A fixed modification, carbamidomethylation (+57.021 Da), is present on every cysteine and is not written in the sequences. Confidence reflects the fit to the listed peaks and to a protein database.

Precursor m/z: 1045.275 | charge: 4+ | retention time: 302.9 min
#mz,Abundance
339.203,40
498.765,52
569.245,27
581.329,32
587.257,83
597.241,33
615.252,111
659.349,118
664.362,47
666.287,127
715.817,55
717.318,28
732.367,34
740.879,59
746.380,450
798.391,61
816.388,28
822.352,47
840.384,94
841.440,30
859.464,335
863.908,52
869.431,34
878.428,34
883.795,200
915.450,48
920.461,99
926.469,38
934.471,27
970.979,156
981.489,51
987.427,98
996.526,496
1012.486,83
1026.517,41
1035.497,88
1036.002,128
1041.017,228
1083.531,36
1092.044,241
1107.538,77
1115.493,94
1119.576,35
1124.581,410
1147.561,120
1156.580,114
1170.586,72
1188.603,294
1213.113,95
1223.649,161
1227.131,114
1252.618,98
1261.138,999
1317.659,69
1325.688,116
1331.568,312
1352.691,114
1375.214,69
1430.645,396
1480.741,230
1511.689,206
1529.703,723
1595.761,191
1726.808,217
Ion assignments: 659.349 -> y6, 746.380 -> y7 +S, 859.464 -> y8 +L, 996.526 -> y9 +H, 498.765 -> y9++, 1124.581 -> y10 +Q, 1223.649 -> y11 +V, 1352.691 -> y12 +E, 1480.741 -> y13 +Q, 740.879 -> y13++, 1595.761 -> y14 +D, 798.391 -> y14++, 1726.808 -> y15 +M, 863.908 -> y15++, 920.461 -> y16++ +I, 970.979 -> y17++ +T, 1035.497 -> y18++ +E, 1092.044 -> y19++ +L, 1261.138 -> y22++ +PLQ, 883.795 -> y23+++ +K, 1188.603 -> y31+++, 615.252 -> b5, 987.427 -> b8 +PQF, 1115.493 -> b9 +Q, 1331.568 -> b11 +TD, 666.287 -> b11++, 1430.645 -> b12 +V, 715.817 -> b12++, 1529.703 -> b13 +V, 934.471 -> b16++ +KPL, 1119.576 -> b19++ +QLE, 732.367 -> y13-NH3++, 1083.531 -> y19-NH3++, 1147.561 -> y20-NH3++, 1252.618 -> y22-NH3++, 597.241 -> b5-H2O, 822.352 -> b7-H2O, 1511.689 -> b13-H2O, 587.257 -> a5, 1041.017 -> prec-NH3++++, 339.203 -> int. PLQ, 581.329 -> int. PLQLE, 717.318 -> int. PQFQTD, 1036.002 -> y18++ 13C
Proposed peptide: ESFNHPQFQTDVVKPLQLETIMDQEVQHLSGGELQR
Posterior probability: 99%
Monoisotopic mass: 4177.0539 Da
Intensity explained: 86%
From protein: ABC transporter, putative (BN1205_037500, B9Q0D3)
Organism: Toxoplasma gondii
Neutral mass: 4177.071 Da
Order not shown by the fragments: E1-H5, P6-F8, T10-D11, P15-L16, G31-R36

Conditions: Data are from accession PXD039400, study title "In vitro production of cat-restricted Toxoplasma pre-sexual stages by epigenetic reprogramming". Species listed for the study: Homo sapiens and Toxoplasma gondii RH. Sample conditions: strain: RH AP2XII-1 mAID / AP2XI-2 mAID; material: infected human foreskin fibroblast cells; genotype: AP2XII-1 and AP2XI-2 conditional double knockdown (auxin-inducible degron); treatment: indole-3-acetic acid (AP2 depletion); time: 48 h; medium: DMEM with 10% fetal bovine serum. For digestion, trypsin was used. Acquired on Q Exactive HF.